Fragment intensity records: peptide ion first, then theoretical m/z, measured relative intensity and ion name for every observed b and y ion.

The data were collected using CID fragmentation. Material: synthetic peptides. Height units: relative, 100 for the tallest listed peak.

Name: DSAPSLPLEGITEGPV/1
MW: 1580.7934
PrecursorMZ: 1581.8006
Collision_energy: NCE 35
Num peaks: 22
458.19 1 b_5
502.25 1 y_5
571.27 1 b_6
615.33 1 y_6
668.33 1 b_7
672.36 3 y_7
781.41 1 b_8
801.40 6 y_8
910.45 7 b_9
914.48 1 y_9
967.47 3 b_10
1011.54 100 y_10
1080.56 24 b_11
1124.62 12 y_11
1181.60 9 b_12
1211.65 1 y_12
1308.70 81 y_13
1310.65 56 b_13
1367.67 38 b_14
1379.74 17 y_14
1464.72 3 b_15
1466.77 3 y_15

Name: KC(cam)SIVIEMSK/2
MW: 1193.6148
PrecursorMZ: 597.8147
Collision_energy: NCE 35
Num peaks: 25
234.14 2 y_2
289.13 1 b_2
304.16 1 y_5²⁺
351.20 1 b_6²⁺
353.69 2 y_6²⁺
365.19 3 y_3
376.16 1 b_3
410.24 3 y_7²⁺
415.73 1 b_7²⁺
453.75 2 y_8²⁺
481.25 2 b_8²⁺
489.25 2 b_4
494.23 4 y_4
524.76 8 b_9²⁺
533.77 8 y_9²⁺
588.32 100 b_5
607.31 3 y_5
701.40 3 b_6
706.38 5 y_6
819.46 5 y_7
830.44 4 b_7
906.50 7 y_8
961.48 2 b_8
1048.52 13 b_9
1066.53 18 y_9

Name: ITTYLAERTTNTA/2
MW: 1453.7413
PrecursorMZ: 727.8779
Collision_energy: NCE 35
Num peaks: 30
215.14 1 b_2
305.15 9 y_3
316.19 1 b_3
332.17 1 y_6²⁺
406.19 6 y_4
432.21 1 y_8²⁺
474.76 2 b_8²⁺
479.25 12 b_4
507.24 16 y_5
525.28 11 b_9²⁺
570.29 2 y_10²⁺
575.81 6 b_10²⁺
592.33 16 b_5
620.81 13 y_11²⁺
632.83 49 b_11²⁺
663.34 44 y_6
663.37 44 b_6
671.34 4 y_12²⁺
683.35 100 b_12²⁺
792.38 47 y_7
792.41 47 b_7
863.42 56 y_8
948.51 45 b_8
976.51 21 y_9
1049.56 43 b_9
1139.57 6 y_10
1150.61 62 b_10
1240.62 8 y_11
1264.65 55 b_11
1341.66 1 y_12

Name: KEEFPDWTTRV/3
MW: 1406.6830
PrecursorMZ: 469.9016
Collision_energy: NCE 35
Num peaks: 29
188.12 1 y_3²⁺
194.10 1 b_3²⁺
238.65 10 y_4²⁺
258.14 2 b_2
274.19 6 y_2
316.16 3 b_5²⁺
331.68 52 y_5²⁺
373.67 22 b_6²⁺
375.24 71 y_3
387.19 9 b_3
389.20 1 y_6²⁺
437.72 11 y_7²⁺
476.28 69 y_4
511.26 5 y_8²⁺
517.23 29 b_8²⁺
534.26 40 b_4
567.76 4 b_9²⁺
575.78 2 y_9²⁺
631.31 100 b_5
640.30 2 y_10²⁺
645.81 39 b_10²⁺
662.36 14 y_5
746.34 41 b_6
777.39 3 y_6
874.44 1 y_7
932.41 6 b_7
1021.51 1 y_8
1033.46 1 b_8
1134.51 1 b_9